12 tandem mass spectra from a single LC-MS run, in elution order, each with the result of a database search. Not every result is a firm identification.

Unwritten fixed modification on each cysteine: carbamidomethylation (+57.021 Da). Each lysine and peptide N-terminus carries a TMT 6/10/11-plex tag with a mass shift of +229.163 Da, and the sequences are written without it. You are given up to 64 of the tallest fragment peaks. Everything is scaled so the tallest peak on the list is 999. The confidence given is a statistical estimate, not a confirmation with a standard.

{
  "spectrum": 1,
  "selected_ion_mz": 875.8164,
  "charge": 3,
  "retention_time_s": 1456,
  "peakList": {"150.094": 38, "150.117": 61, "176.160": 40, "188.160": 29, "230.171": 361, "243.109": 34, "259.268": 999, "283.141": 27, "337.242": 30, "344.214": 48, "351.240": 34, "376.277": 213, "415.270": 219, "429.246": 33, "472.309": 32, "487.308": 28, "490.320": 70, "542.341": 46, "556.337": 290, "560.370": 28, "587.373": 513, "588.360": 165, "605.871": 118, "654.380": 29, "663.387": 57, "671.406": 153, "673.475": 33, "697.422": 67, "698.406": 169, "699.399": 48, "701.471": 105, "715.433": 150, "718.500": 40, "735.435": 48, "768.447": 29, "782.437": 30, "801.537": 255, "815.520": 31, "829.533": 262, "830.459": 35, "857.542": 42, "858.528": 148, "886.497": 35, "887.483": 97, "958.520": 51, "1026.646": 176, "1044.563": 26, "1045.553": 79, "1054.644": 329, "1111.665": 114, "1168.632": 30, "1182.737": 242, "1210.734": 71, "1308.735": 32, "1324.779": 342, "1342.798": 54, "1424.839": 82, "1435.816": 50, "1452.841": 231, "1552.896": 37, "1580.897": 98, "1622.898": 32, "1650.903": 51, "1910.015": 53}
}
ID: NKQPQGVNQQSAGN(deam)QPNK
Probability: 99%
Chemical formula: C102[13C]12H188N31[15N]3O36
Theoretical neutral mass: 2624.4239 Da
Species: Bacillus subtilis
Marked peaks:
y1	376.277
y2	490.320
y3	587.373
y4	715.433
y5	830.459
y6	887.483
y7	958.520
y8	1045.553
b1	344.214
b2	701.471
b2^2	351.240
b3	829.533
b3^2	415.270
b5	1054.644
b6	1111.665
b6^2	556.337
b7	1210.734
b7^2	605.871
b8	1324.779
b9	1452.841
b10	1580.897
y2-18	472.309
y4-18	697.422
y4-17	698.406
b8-17^2	654.380
b9-17	1435.816
b10-17^2	782.437
b11-17	1650.903
a2	673.475
a3	801.537
a5	1026.646
a7	1182.737
a9	1424.839
a10	1552.896
int NQ	243.109
int PQG	283.141
tag ion	230.171

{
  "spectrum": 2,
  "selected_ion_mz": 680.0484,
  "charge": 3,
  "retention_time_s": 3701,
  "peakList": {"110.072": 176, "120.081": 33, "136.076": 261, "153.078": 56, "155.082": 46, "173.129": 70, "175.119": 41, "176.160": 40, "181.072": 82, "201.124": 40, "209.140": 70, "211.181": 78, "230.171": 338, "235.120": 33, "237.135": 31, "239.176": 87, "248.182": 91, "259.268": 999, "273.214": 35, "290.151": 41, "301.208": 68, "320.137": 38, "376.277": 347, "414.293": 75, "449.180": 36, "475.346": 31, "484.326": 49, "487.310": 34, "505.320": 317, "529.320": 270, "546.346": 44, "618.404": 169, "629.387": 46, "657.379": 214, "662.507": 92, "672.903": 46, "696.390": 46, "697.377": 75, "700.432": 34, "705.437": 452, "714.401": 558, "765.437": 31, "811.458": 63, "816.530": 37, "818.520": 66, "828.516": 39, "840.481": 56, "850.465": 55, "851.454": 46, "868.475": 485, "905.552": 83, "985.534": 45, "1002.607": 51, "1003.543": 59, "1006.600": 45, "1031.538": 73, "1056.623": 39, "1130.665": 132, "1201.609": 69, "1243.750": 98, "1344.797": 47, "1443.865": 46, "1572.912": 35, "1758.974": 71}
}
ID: AIDQGPGYTSISLEK isolated at M+1
Probability: 99%
Chemical formula: C85[13C]8H151N19[15N]2O29
Theoretical neutral mass: 2036.1196 Da
Species: Bacillus subtilis
Marked peaks:
y1	376.277
y2	505.320
y3	618.404
y4	705.437
y5	818.520
y6	905.552
y7	1006.600
b1	301.208
b2	414.293
b3	529.320
b4	657.379
b5	714.401
b6	811.458
b7	868.475
b8	1031.538
y2-18	487.310
b5-18	696.390
b5-17	697.377
b7-18	850.465
b7-17	851.454
b10-18	1201.609
a1	273.214
a4	629.387
a7	840.481
a8	1003.543
int GP	155.082
int SI-28	173.129
int SI	201.124
imm. Y	136.076
tag ion	230.171

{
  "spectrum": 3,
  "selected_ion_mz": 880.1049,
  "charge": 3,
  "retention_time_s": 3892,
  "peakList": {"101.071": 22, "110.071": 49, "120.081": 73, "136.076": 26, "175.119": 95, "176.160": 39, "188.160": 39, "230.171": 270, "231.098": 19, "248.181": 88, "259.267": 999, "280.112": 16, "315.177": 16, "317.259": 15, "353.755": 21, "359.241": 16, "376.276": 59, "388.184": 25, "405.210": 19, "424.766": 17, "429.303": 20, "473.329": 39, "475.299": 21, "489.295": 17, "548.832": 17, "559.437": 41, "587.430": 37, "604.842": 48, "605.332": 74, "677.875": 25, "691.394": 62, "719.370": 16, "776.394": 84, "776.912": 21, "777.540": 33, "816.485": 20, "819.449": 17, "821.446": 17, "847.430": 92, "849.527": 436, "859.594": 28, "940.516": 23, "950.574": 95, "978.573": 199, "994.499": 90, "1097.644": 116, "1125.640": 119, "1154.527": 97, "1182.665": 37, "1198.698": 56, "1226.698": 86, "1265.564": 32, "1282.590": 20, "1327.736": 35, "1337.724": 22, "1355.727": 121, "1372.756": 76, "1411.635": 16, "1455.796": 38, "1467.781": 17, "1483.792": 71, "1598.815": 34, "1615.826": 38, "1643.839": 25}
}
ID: KFN(deam)EFTEQCFAGNSLTER isolated at M+1
Probability: 90%
Chemical formula: C110[13C]8H179N27[15N]2O37S
Theoretical neutral mass: 2636.2946 Da
Species: Bacillus subtilis
Marked peaks:
y1	175.119
y3	405.210
y5	605.332
y6	719.370
y7	776.394
y8	847.430
y9	994.499
y10	1154.527
y11	1282.590
y12	1411.635
b1	587.430
b3	849.527
b4	978.573
b5	1125.640
b6	1226.698
b7	1355.727
b8	1483.792
b9	1643.839
y3-17	388.184
y11-17	1265.564
b2-17^2	359.241
b6-18^2	604.842
b7-18	1337.724
a1	559.437
a4	950.574
a5	1097.644
a6	1198.698
a7	1327.736
a8	1455.796
a9	1615.826
int TE	231.098
imm. Q	101.071
imm. F	120.081
tag ion	230.171

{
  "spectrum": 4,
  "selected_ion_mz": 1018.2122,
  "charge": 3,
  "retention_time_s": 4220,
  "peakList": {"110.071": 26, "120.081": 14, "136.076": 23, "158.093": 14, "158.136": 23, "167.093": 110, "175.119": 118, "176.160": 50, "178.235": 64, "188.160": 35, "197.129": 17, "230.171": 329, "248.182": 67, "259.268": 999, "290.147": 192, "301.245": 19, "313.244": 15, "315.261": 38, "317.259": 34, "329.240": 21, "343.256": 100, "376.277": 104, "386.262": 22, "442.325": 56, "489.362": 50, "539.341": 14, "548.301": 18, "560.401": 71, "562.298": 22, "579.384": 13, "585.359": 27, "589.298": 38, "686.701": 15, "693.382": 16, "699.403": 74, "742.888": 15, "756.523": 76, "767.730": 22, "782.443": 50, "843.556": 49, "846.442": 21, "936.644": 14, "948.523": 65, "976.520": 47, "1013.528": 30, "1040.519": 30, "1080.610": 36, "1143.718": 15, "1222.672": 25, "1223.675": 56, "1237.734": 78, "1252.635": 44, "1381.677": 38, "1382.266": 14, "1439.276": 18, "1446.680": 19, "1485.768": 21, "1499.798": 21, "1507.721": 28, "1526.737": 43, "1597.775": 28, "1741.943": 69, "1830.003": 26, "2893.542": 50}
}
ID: LVHKGEDLTDFDKFEALDDR isolated at M+2
Probability: 90%
Chemical formula: C128[13C]12H219N30[15N]3O42
Theoretical neutral mass: 3049.6329 Da
Species: Bacillus subtilis
Marked peaks:
y1	175.119
y2	290.147
y5	589.298
y8	1222.672
y10^2	742.888
b1	343.256
b2	442.325
b3	579.384
b4	936.644
b7	1237.734
y1-17	158.093
a1	315.261
imm. H	110.071
imm. F	120.081
tag ion	230.171
y8+i	1223.675

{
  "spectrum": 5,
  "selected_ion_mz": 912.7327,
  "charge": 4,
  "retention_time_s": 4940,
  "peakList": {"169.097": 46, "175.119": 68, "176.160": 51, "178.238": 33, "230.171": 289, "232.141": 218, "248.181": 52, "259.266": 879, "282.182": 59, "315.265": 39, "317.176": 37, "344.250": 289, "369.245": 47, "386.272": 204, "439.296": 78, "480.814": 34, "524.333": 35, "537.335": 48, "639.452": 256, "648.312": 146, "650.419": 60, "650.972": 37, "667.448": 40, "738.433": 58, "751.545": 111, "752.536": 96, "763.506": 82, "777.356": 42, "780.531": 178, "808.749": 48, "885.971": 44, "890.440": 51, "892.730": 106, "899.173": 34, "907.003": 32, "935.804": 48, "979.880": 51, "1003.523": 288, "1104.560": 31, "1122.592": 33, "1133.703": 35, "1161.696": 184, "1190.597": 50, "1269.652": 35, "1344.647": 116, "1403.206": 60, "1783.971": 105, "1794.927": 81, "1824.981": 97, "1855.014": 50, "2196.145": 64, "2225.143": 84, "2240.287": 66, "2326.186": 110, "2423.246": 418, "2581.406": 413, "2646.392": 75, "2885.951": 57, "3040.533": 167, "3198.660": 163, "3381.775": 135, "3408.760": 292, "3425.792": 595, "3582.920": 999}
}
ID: RPAILPM(ox)SNPTTLSEAKPEDLIEWTEGR plus a sodium ion in place of a proton (+21.982 Da), site not determined
Probability: 90%
Species: Bacillus subtilis
Marked peaks:
y1	175.119
y2	232.141
y5	648.312
y6	777.356
y7	890.440
y8	1003.523
y11	1344.647
y17	2225.143
y18	2326.186
y19	2423.246
b1	386.272
b4	667.448
b5	780.531
b6^2	439.296
y17-17^2	1104.560
y27-64	3198.660
b3-17	537.335
b4-17	650.419
b5-17	763.506
b9-64	1161.696
b17-64	2240.287
b20-64	2581.406
a4	639.452
a5	752.536
int PAI	282.182
tag ion	230.171

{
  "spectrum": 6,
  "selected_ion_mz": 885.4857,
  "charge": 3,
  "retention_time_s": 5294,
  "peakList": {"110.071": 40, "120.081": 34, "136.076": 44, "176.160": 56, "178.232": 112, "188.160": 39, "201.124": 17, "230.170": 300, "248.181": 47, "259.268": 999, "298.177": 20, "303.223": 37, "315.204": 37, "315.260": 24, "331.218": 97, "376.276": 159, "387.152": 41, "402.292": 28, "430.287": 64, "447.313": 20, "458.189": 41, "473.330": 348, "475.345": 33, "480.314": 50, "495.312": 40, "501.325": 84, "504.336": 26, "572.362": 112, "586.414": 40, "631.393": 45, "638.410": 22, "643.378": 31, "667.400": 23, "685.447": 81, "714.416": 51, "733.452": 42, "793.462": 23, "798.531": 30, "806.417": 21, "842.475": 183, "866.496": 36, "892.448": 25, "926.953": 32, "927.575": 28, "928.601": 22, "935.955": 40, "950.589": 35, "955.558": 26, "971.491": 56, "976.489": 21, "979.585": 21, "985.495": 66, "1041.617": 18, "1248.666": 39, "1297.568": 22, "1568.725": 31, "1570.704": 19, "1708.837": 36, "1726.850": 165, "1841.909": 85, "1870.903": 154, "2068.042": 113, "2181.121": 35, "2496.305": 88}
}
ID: TVAAILENYQQEDGSVVIPK with a sodium ion in place of a proton (+21.982 Da) (unlocalised)
Probability: 90%
Species: Bacillus subtilis
Marked peaks:
y1	376.276
y2	473.330
y3	586.414
y7	928.601
b1	331.218
b2	430.287
b3	501.325
b4	572.362
b5	685.447
b6	798.531
b7	927.575
b8	1041.617
b13	1726.850
b15	1870.903
b13-18	1708.837
a1	303.223
a2	402.292
imm. Y	136.076
tag ion	230.170

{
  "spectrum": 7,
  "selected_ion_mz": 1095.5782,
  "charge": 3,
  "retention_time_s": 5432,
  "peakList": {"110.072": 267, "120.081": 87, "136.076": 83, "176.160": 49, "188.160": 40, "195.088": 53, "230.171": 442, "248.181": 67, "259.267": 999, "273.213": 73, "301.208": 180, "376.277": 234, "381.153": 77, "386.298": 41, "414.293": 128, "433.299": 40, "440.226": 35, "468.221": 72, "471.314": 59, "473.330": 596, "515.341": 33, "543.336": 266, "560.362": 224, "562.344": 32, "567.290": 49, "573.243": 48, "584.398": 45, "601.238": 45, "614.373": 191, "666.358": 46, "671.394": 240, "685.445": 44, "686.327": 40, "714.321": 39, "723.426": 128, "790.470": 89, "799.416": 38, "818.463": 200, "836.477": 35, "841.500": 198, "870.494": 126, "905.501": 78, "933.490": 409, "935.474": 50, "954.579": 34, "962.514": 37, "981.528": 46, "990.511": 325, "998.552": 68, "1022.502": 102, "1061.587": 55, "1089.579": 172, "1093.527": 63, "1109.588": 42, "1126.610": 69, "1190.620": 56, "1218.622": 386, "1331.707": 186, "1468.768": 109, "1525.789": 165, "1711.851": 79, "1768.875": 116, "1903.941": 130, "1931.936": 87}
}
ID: AIEAGFDGVEIHGAN(deam)GYLIQQFYSPK isolated at M+1
Probability: 90%
Chemical formula: C146[13C]8H229N33[15N]2O44
Theoretical neutral mass: 3282.6967 Da
Species: Bacillus subtilis
Marked peaks:
y1	376.277
y2	473.330
y3	560.362
y4	723.426
y5	870.494
y6	998.552
y7	1126.610
b1	301.208
b2	414.293
b3	543.336
b4	614.373
b5	671.394
b6	818.463
b7	933.490
b8	990.511
b9	1089.579
b10	1218.622
b11	1331.707
b12	1468.768
b13	1525.789
b15	1711.851
b16	1768.875
b17	1931.936
y6-17	981.528
y7-17	1109.588
a1	273.213
a2	386.298
a3	515.341
a6	790.470
a7	905.501
a8	962.514
a9	1061.587
a17	1903.941
int HG	195.088
int HGAN(deam)	381.153
imm. H	110.072
imm. F	120.081
imm. Y	136.076
tag ion	230.171

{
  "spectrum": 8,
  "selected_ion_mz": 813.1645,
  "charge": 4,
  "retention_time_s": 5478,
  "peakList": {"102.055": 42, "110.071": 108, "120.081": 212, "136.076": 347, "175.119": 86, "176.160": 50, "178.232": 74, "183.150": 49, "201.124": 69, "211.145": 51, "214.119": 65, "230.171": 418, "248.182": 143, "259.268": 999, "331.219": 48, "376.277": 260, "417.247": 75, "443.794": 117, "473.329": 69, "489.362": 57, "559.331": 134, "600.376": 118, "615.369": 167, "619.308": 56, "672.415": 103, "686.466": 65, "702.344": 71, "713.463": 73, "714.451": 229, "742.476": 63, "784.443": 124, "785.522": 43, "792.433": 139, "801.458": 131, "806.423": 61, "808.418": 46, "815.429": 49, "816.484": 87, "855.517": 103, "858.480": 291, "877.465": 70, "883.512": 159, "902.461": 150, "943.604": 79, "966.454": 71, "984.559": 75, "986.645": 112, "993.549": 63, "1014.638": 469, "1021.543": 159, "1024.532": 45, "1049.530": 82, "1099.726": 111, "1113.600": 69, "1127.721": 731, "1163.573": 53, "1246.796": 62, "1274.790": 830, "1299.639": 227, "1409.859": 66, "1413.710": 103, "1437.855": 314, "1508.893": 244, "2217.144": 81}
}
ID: TTPQNGAGAVIDGDGTVYLHSRDGEMK isolated at M+2
Probability: 40%
Other possibilities: TIDEIYQMYM(ox)NDVYRFLLSMTK isolated at M+1 10%
Marked peaks, taking the likeliest candidate:
y1	376.277
y5	808.418
b1	331.219
imm. E	102.055
imm. H	110.071
imm. Y	136.076
tag ion	230.171

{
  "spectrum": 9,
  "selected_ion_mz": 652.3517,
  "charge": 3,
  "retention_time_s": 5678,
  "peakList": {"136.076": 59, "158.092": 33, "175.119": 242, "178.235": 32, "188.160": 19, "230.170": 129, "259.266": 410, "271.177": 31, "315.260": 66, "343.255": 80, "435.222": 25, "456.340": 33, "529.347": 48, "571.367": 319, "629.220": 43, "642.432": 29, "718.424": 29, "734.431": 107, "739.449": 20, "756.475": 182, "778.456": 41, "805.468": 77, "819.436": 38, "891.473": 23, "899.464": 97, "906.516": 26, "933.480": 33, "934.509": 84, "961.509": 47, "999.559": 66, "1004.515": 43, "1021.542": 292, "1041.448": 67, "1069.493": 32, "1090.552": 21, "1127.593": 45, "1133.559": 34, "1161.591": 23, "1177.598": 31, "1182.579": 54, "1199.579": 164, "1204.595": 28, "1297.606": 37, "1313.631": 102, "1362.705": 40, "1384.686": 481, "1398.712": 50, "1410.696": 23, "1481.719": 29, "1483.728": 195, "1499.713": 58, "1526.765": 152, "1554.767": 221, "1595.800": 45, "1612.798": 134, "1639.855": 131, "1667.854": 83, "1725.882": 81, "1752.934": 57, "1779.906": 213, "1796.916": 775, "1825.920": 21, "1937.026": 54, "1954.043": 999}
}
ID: LLDYAEAGDNIGALLR plus a sodium ion in place of a proton (+21.982 Da), site not determined
Probability: 90%
Species: Bacillus subtilis
Marked peaks:
y1	175.119
y5	529.347
y6	642.432
y7	756.475
y10	999.559
y13	1384.686
y14	1499.713
y15	1612.798
b1	343.255
b2	456.340
b3	571.367
b4	734.431
b5	805.468
b9	1199.579
b10	1313.631
b12	1483.728
b13	1554.767
b14	1667.854
y1-17	158.092
y2-17	271.177
y7-17	739.449
y11-17	1133.559
y12-17	1204.595
a1	315.260
a13	1526.765
a14	1639.855
imm. Y	136.076
tag ion	230.170

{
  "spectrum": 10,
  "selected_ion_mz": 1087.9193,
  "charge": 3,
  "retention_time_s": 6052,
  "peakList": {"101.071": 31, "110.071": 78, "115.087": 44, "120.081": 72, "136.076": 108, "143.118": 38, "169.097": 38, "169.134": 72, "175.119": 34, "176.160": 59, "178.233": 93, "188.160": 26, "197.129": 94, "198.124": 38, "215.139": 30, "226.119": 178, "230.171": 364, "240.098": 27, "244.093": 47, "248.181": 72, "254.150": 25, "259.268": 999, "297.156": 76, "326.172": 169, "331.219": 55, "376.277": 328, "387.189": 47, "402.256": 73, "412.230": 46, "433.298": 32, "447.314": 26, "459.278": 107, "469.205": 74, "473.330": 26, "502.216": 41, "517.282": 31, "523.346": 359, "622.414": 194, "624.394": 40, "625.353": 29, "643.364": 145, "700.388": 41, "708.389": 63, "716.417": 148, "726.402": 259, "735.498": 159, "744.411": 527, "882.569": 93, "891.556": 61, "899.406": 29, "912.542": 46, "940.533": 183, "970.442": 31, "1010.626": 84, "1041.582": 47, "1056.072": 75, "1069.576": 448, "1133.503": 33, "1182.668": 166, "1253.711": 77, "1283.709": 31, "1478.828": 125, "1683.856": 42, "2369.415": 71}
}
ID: TAGPSTPVEITGLN(deam)DVPQAGDQFLVFK isolated at M+1
Probability: 90%
Chemical formula: C142[13C]8H236N32[15N]2O46
Theoretical neutral mass: 3259.7382 Da
Species: Bacillus subtilis
Marked peaks:
y1	376.277
y2	523.346
y3	622.414
y4	735.498
y5	882.569
y6	1010.626
y9	1253.711
y11	1478.828
b1	331.219
b2	402.256
b3	459.278
b5	643.364
b6	744.411
b8	940.533
b9	1069.576
b10	1182.668
b11	1283.709
b15	1683.856
b5-18	625.353
b6-18	726.402
a6	716.417
a8	912.542
a9	1041.582
int PV-28	169.134
int PV	197.129
int PQ-28	198.124
int IT	215.139
int PQ	226.119
int DQ	244.093
int PQA	297.156
int PVE	326.172
int TGLN(deam)	387.189
int PQAGD	469.205
imm. Q	101.071
imm. F	120.081
tag ion	230.171

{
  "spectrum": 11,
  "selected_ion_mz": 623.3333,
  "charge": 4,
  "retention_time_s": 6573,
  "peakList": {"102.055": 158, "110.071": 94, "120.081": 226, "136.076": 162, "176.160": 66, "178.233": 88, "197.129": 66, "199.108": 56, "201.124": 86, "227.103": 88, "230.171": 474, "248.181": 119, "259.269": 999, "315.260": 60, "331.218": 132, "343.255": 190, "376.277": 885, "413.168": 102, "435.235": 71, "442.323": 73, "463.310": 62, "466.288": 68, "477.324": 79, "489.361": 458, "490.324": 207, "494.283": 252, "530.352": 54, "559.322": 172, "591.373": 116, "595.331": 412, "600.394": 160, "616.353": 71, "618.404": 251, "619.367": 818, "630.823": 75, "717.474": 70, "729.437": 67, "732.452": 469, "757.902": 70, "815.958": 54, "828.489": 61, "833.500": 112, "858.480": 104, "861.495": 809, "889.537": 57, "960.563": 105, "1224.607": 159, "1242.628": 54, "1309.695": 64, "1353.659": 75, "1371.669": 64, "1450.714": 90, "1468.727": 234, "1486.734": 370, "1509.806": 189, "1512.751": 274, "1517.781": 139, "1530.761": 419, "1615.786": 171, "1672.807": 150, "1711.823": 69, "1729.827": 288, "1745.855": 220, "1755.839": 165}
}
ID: LFEIEVPEIYDGTVELK plus a calcium ion in place of two protons (+37.947 Da), site not determined
Probability: 90%
Species: Bacillus subtilis
Marked peaks:
y1	376.277
y2	489.361
y3	618.404
y4	717.474
y11	1530.761
b1	343.255
b2	490.324
b3	619.367
b4	732.452
b5	861.495
b6	960.563
b8	1224.607
b11	1615.786
b12	1672.807
y3-18	600.394
y11-18	1512.751
b13-18	1755.839
a1	315.260
a3	591.373
a5	833.500
int VP	197.129
int TV	201.124
imm. E	102.055
imm. F	120.081
imm. Y	136.076
tag ion	230.171

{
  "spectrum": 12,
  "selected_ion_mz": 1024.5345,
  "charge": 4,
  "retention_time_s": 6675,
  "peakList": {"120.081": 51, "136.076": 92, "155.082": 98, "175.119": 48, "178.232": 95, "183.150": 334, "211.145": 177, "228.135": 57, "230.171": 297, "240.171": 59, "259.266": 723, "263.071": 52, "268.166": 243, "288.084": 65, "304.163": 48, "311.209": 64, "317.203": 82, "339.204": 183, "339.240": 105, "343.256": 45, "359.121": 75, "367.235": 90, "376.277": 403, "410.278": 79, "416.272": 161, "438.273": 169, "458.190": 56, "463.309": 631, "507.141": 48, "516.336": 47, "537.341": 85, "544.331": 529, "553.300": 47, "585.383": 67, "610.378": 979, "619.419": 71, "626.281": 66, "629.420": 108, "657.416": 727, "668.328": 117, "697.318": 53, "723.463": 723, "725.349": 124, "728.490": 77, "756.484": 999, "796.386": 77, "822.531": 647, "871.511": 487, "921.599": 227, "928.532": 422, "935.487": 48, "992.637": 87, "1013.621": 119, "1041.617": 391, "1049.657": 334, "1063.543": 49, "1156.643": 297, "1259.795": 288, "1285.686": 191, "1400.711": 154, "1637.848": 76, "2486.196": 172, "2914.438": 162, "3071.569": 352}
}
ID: SVQLVN(deam)GIDEDM(ox)NSYTVGPIVAN(deam)GDPIGAVVIFSK
Probability: 80%
Other possibilities: SVQLVN(deam)GIDEDM(ox)N(deam)SYTVGPIVANGDPIGAVVIFSK 15%
Species: Bacillus subtilis
Marked peaks, taking the likeliest candidate:
y1	376.277
y2	463.309
y3	610.378
y4	723.463
y5	822.531
y6	921.599
y7	992.637
y8	1049.657
y10	1259.795
b1	317.203
b2	416.272
b3	544.331
b4	657.416
b5	756.484
b6	871.511
b7	928.532
b8	1041.617
b9	1156.643
b10	1285.686
b11	1400.711
a3	516.336
a4	629.420
a5	728.490
a8	1013.621
int GP	155.082
int PI-28	183.150
int PI	211.145
int VQ	228.135
int DM(ox)	263.071
int GPI	268.166
int N(deam)GD	288.084
int PIGA	339.204
int AN(deam)GD	359.121
int VGPI	367.235
int PIGAV	438.273
int DEDM(ox)	507.141
int PIGAVV	537.341
int PIVAN(deam)G	553.300
imm. F	120.081
imm. Y	136.076
tag ion	230.171

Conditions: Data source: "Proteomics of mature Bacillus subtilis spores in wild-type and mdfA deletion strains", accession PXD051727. Sample: Bacillus subtilis PY79. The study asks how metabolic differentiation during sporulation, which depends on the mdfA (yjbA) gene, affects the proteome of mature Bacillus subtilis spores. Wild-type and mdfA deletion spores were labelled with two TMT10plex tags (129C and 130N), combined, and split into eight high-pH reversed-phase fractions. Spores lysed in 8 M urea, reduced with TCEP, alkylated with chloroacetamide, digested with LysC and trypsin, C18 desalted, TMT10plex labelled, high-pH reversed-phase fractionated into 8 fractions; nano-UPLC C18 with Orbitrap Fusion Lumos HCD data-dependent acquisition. Experimental condition: strain: PY79; material: mature spores; extract: high pH reversed-phase peptide fraction; fraction: 4. For digestion, trypsin was used.